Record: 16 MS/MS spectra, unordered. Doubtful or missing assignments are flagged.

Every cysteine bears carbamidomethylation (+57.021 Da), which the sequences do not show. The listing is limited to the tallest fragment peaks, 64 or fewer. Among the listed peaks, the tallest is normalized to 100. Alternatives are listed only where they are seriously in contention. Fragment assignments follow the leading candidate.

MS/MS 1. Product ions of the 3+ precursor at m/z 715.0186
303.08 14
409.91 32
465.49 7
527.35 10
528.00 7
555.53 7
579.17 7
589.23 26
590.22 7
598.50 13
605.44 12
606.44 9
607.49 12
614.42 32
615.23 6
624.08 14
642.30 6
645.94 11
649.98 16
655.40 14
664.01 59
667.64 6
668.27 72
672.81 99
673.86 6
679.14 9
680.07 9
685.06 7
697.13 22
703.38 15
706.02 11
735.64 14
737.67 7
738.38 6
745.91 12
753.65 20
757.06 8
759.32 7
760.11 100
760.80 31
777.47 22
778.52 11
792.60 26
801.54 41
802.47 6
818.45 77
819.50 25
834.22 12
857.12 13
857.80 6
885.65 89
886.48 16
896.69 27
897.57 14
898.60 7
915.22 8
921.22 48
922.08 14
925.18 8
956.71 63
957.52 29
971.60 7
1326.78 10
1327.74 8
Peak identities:
mz,ion
303.08,b3
527.35,y10^2
614.42,y17^3
624.08,b11^2
757.06,y13^2
777.47,b14-H2O^2
792.60,y14^2
857.12,y15^2
857.80,b16^2
885.65,y16^2
921.22,y17^2
956.71,y18^2
Suggested sequence: CAAAGEACWLRPEVAAAALR (0.90)

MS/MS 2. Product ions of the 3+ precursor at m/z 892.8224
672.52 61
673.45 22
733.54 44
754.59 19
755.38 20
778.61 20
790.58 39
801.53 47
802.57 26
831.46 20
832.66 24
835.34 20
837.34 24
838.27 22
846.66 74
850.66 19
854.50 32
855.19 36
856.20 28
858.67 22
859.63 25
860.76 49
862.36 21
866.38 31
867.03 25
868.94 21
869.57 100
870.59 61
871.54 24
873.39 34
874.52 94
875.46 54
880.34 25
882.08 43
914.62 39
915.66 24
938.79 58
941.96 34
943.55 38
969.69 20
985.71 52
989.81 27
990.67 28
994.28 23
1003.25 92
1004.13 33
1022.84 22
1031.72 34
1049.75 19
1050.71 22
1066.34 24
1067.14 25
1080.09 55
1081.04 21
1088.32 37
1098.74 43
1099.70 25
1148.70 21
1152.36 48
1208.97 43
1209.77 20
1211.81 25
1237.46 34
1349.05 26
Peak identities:
mz,ion
672.52,y7
673.45,y7 M+1
733.54,b13^2
801.53,y8
802.57,y8 M+1
846.66,b15^2
882.08,b16^2
914.62,y9
915.66,y9 M+1
938.79,b17^2
985.71,y10
994.28,b18-H2O^2
1003.25,b18^2
1022.84,b19-H2O^2
1031.72,b19^2
1088.32,b20^2
1098.74,y11
1099.70,y11 M+1
1152.36,b21^2
1208.97,b22^2
1211.81,y12
1237.46,b23^2
Suggested sequence: EAEAFKPQHLSNILLALEGLQLGGK (0.90)

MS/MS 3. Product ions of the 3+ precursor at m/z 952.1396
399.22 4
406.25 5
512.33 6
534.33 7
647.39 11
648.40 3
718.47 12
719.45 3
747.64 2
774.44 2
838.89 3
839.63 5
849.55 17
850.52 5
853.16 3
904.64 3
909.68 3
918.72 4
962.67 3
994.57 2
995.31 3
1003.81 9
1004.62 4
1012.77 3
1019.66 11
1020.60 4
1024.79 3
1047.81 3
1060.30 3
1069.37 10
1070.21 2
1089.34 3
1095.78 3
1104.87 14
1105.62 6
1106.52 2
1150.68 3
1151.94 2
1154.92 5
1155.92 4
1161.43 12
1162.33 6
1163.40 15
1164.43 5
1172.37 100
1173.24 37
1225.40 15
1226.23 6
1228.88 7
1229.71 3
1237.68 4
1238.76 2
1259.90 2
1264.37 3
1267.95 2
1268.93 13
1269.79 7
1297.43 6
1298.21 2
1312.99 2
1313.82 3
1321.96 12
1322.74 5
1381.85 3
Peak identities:
mz,ion
399.22,b4
406.25,y4
512.33,b5
534.33,y5
647.39,y6
648.40,y6 M+1
718.47,y7
719.45,y7 M+1
839.63,b8
849.55,y8
850.52,y8 M+1
853.16,b16^2
904.64,y17^2
918.72,b17^2
962.67,y9
1003.81,b19^2
1019.66,y10 or a10
1069.37,b20^2
1104.87,b21^2
1150.68,y11
1161.43,b22^2
1163.40,y22-H2O^2
1172.37,y22^2
1225.40,b23^2
1228.88,y23^2
1237.68,y12
1238.76,y12 M+1
1264.37,y24^2
1268.93,b24^2
1321.96,y25^2
Suggested sequence: VLDALPTEAHPMTQLSMGIMALQSGSR (0.99)

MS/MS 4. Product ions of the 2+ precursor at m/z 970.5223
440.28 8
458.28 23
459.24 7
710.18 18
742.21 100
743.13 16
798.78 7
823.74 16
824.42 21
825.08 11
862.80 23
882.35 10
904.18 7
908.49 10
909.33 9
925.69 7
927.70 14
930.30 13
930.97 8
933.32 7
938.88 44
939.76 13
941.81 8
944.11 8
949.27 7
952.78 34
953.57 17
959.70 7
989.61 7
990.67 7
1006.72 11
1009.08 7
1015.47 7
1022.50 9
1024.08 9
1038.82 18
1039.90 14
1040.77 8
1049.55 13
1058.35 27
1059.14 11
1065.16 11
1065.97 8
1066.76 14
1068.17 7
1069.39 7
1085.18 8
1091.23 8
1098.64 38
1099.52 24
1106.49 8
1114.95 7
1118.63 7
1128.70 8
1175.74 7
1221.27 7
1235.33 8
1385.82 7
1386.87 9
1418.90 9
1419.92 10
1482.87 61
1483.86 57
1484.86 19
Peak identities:
mz,ion
440.28,b4-H2O
458.28,b4
459.24,b4 M+1
742.21,y14^2
798.78,y15^2
862.80,y16^2
933.32,b9-H2O
989.61,y9
1022.50,b10
1175.74,y11
1385.82,y13
1482.87,y14
1483.86,y14 M+1
Suggested sequence: TDKLPPLGEALALLDM(+15.99)AR (0.90)

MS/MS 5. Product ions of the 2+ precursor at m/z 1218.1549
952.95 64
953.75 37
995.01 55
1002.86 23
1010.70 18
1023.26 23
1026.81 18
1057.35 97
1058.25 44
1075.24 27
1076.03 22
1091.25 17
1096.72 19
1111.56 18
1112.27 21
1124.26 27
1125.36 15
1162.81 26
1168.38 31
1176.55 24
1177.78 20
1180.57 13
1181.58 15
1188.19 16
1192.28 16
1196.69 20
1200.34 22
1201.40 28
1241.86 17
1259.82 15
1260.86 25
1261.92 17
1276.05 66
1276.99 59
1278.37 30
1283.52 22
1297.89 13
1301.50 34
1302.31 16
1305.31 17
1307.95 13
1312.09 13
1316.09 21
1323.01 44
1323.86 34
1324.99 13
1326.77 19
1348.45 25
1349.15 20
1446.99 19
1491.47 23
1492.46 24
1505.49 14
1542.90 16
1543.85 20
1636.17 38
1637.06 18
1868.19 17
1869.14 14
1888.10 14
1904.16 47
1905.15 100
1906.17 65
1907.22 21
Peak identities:
mz,ion
952.95,y17^2
1176.55,y11
1259.82,b11
1904.16,y17
Suggested sequence: TLAFVPTMELRPLANVLYAMGK (0.60)

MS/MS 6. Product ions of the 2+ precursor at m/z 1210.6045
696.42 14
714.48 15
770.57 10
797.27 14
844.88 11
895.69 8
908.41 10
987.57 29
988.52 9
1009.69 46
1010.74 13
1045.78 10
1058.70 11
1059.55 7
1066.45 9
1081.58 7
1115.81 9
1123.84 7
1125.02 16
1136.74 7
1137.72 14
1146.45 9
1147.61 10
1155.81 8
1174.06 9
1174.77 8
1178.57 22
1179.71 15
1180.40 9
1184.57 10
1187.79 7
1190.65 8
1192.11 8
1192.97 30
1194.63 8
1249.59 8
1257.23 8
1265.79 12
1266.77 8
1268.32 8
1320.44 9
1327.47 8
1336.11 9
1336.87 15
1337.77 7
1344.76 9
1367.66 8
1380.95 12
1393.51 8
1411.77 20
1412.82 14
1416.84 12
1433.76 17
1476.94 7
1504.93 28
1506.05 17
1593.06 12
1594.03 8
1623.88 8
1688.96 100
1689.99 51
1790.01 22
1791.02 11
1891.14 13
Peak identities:
mz,ion
714.48,b9-H2O
770.57,y7
1009.69,y10
1010.74,y10 M+1
1045.78,y22^2
1137.72,y11
1155.81,b14
1265.79,y12
1266.77,y12 M+1
1336.87,y13
1337.77,y13 M+1
1411.77,b16
1412.82,b16 M+1
1504.93,y15
1506.05,y15 M+1
1688.96,y17
1689.99,y17 M+1
1790.01,y18
1791.02,y18 M+1
1891.14,y19
Suggested sequence: TASAGAATTPSPAAQQPAAAAQQQPK (0.90)

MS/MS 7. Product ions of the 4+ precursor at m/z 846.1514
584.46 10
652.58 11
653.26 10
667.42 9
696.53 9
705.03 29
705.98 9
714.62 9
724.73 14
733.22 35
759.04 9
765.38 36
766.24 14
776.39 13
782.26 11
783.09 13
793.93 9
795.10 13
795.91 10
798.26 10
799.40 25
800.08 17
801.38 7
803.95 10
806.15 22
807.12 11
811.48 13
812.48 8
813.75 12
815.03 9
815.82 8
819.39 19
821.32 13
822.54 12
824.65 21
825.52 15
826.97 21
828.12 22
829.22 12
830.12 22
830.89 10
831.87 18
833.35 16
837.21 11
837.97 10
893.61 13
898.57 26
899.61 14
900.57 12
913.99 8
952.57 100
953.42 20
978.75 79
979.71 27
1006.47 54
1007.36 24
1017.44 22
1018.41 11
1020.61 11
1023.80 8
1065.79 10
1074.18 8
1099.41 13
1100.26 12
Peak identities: none made
Suggested sequence: no peptide assigned

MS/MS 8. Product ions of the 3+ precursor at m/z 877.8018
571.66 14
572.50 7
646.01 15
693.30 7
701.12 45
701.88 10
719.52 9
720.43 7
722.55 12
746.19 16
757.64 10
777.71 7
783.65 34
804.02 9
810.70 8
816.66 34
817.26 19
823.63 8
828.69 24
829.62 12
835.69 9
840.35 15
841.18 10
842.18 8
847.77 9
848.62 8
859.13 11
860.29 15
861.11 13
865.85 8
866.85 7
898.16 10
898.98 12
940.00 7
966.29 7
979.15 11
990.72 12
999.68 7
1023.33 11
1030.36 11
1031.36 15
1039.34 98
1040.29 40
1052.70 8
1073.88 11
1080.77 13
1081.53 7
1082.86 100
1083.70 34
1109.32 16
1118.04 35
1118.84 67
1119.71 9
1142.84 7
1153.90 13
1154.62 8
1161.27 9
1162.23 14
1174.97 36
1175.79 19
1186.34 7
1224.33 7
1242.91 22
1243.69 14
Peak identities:
mz,ion
693.30,y19^3
783.65,y22^3
816.66,y23^3
840.35,b9 or y24^3
990.72,y18^2
1039.34,y19^2
1082.86,y20^2
1118.04,y21^2
1142.84,y10
1154.62,b12
1174.97,y22^2
1186.34,b23^2
1224.33,y23^2
Suggested sequence: LAVLASPSTADKGYDLTIRGQNVNK (0.99)

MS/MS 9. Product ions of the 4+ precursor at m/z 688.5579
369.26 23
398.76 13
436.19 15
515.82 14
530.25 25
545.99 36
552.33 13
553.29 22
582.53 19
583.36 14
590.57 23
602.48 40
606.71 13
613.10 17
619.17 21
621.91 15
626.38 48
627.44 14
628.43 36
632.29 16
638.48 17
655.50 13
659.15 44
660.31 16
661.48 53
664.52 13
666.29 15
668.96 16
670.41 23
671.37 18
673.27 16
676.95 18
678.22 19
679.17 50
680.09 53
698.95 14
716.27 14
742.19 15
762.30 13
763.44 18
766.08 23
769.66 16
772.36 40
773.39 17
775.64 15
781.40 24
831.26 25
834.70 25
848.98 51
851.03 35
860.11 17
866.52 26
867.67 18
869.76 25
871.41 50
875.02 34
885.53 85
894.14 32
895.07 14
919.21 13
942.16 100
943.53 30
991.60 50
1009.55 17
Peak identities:
mz,ion
602.48,y15^3
632.29,y5
866.52,y7
867.67,y7 M+1
894.14,b16^2
943.53,b17^2
Suggested sequence: SYCGHGIGDLFHCAPNVPHYAHNK (0.55)

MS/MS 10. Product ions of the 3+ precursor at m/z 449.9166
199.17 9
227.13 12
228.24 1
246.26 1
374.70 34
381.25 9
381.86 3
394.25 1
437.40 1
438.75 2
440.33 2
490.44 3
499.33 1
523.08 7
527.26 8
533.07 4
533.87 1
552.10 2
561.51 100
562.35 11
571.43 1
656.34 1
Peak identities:
mz,ion
199.17,a2
227.13,b2
374.70,y10^3
527.26,a5
561.51,y10^2
Suggested sequence: LLPACHLAPEVK (0.75)

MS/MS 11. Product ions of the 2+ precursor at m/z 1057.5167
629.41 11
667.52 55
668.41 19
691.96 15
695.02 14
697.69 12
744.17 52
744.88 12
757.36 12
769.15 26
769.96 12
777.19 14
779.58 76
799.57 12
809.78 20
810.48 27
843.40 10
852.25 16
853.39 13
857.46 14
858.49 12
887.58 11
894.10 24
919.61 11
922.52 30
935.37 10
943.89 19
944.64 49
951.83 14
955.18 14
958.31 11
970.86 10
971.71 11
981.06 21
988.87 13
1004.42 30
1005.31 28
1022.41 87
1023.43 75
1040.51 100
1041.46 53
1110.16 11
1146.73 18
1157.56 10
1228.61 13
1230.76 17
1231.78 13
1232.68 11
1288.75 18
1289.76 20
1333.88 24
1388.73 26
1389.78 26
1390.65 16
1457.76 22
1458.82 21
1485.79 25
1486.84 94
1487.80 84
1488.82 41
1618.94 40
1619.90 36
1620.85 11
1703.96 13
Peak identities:
mz,ion
629.41,b6
695.02,y12^2
857.46,y7
1230.76,y10
1231.78,y10 M+1
1388.73,y12
1389.78,y12 M+1
1485.79,y13
Suggested sequence: LDLASEPTGPYLTSHVEER (0.65)

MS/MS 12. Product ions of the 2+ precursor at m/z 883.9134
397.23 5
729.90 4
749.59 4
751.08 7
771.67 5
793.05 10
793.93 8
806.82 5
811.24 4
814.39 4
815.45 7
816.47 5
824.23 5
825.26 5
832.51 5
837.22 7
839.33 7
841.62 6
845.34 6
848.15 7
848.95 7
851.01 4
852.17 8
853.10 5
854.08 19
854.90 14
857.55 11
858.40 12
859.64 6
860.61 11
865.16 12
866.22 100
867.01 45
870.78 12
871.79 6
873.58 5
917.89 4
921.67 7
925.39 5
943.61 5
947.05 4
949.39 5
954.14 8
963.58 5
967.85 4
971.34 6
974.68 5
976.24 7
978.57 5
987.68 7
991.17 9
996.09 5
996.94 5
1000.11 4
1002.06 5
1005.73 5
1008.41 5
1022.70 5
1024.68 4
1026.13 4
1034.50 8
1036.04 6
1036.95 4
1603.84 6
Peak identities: none made
Suggested sequence: no reliable match

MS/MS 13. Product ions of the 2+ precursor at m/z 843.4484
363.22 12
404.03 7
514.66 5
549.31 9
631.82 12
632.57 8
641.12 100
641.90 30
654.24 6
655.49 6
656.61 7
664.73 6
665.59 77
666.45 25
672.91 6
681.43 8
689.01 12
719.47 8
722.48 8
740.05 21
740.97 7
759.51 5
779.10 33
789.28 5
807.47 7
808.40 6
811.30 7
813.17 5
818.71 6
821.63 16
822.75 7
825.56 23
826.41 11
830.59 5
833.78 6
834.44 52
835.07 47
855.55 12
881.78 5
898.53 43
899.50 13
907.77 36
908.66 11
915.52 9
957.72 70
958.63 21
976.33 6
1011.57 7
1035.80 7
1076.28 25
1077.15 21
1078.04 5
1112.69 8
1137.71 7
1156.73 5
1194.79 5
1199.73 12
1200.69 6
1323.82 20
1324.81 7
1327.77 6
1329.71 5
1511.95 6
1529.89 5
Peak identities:
mz,ion
363.22,y3
549.31,y5
641.12,b6-NH3
672.91,y12^2
722.48,y13^2
779.10,y14^2
834.44,precursor-H2O^2
898.53,y8-NH3
899.50,y8-NH3 M+1
915.52,y8
1011.57,y9-NH3
1112.69,y10-NH3
1137.71,b10
1194.79,b11
1199.73,y11-NH3
1200.69,y11-NH3 M+1
1323.82,b12
1324.81,b12 M+1
1327.77,y12-NH3
1511.95,b14
Suggested sequence: ELVQSTIPLRGEMGR (0.99)

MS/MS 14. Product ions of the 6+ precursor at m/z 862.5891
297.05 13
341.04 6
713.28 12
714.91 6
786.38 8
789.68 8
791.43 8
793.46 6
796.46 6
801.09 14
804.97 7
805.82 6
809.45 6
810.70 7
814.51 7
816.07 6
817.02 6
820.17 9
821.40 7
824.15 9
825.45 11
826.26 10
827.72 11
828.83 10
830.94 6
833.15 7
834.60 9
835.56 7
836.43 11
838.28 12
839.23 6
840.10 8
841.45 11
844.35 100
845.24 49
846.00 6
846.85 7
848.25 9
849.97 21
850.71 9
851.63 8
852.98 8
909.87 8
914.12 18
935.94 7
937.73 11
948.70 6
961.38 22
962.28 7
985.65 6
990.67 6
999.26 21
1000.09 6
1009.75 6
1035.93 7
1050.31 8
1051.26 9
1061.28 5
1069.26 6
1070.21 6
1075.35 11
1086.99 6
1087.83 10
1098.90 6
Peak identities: none made
Suggested sequence: no peptide assigned

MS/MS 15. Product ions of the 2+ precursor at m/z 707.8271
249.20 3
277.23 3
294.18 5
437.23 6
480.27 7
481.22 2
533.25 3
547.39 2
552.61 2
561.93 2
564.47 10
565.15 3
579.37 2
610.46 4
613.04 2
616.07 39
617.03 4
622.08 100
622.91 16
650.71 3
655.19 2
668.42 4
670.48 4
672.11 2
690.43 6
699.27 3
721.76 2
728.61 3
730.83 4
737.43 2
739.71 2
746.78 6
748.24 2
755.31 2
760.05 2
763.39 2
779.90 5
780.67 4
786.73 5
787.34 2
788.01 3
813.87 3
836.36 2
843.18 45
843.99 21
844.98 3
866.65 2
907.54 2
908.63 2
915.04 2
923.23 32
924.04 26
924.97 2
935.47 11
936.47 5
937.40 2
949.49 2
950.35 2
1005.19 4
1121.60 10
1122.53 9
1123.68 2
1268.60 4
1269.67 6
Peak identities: none made
Suggested sequence: unknown

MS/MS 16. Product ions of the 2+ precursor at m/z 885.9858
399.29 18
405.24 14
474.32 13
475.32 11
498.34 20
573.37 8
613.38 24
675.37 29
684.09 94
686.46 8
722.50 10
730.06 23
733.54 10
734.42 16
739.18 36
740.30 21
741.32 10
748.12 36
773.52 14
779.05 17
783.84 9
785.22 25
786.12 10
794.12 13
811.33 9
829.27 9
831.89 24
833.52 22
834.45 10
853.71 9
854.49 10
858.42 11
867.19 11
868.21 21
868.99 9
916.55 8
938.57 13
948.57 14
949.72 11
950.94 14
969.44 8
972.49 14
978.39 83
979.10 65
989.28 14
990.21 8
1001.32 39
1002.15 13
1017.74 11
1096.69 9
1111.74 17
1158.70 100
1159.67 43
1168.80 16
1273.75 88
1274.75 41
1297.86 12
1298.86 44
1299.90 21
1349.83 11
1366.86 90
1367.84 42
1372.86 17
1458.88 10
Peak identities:
mz,ion
399.29,y3-H2O
405.24,b3
474.32,y4
573.37,y5
684.09,y13^2
686.46,y6
748.12,y14^2
773.52,y7
1111.74,y10
1168.80,y11
1297.86,b12
1349.83,y13-NH3
1366.86,y13
1367.84,y13 M+1
Suggested sequence: LYQPTGPQLSLVGELR (0.95)

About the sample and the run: The sample originates from Chlamydomonas reinhardtii. Experimental condition: run type: fraction series; strain: UTEX 2337 (cell wall-less); material: whole cells; extract: nuclear extract (CelLytic PN kit); method: size exclusion fractionation (BioSep-SEC-s4000), Orbitrap Fusion; fraction: 34. Protease used: trypsin. Fragment masses are of low resolution, good to about 0.5 m/z.